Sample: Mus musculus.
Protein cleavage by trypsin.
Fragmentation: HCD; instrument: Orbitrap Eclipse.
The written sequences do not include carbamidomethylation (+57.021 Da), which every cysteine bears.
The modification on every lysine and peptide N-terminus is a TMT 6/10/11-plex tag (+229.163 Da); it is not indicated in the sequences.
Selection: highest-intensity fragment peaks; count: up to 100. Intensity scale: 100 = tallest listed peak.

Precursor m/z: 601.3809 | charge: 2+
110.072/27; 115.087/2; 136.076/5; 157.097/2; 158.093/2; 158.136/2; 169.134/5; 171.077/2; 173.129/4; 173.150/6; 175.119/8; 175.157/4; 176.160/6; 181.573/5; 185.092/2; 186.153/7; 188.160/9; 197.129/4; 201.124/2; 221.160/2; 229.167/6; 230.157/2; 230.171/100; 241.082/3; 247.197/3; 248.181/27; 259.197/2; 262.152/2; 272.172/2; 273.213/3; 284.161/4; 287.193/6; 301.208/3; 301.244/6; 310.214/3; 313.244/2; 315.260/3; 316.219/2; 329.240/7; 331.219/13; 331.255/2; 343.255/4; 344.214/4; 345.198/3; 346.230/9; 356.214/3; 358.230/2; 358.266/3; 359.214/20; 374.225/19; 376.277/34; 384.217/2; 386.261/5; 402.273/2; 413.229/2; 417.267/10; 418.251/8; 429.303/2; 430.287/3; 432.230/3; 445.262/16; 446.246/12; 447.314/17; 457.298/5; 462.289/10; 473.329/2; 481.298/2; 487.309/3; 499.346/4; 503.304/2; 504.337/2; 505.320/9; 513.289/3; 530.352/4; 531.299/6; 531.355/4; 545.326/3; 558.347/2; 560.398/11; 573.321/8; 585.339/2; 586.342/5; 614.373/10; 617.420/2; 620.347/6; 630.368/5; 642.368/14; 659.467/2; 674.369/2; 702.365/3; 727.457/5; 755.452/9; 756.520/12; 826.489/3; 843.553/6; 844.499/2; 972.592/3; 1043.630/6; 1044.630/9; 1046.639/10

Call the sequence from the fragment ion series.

At charge 2+, a precursor m/z of 601.3809 gives a neutral mass of 1200.747 Da.

The y-ion series, read from the C-terminus, with a start of 19.018 (water plus a proton):
y1 376.277: +357.259 = K(+229.16)
y2 447.314: +71.037 = A
y3 560.398: +113.084 = L/I
y4 659.467: +99.069 = V
y5 756.520: +97.053 = P
y6 843.553: +87.033 = S
Interval from the last y ion to the full peptide (MH+): 358.20 = E with the terminal +229.16

b ladder, starting at 1.007 for a proton, read from the N-terminus:
b1 359.214: +358.207 = E with the terminal +229.16
b2 446.246: +87.032 = S
b4 642.368: +196.122 = possibly P + V (order not shown)
b5 755.452: +113.084 = L/I
b6 826.489: +71.037 = A
Taking water and the last b ion from MH+ leaves 357.25 = K(+229.16)

The match is the peptide ESPVIAK. Its calculated mass is 1200.748 Da. Telling L from I takes more than these masses.

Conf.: 99%
Ion assignments:
- cleaved tag, 230.17
- int(SPV), 284.16
- int(PVI), 310.21
- a(1)+, 331.22
- y(1)-H2O+, 358.27
- b(1)+, 359.21
- y(1)+, 376.28
- a(2)+, 418.25
- y(2)-H2O+, 429.30
- y(2)-NH3+, 430.29
- b(2)+, 446.25
- y(2)+, 447.31
- y(3)+, 560.40
- a(4)+, 614.37
- b(4)+, 642.37
- y(4)+, 659.47
- a(5)+, 727.46
- b(5)+, 755.45
- y(5)+, 756.52
- b(6)+, 826.49
- y(6)+, 843.55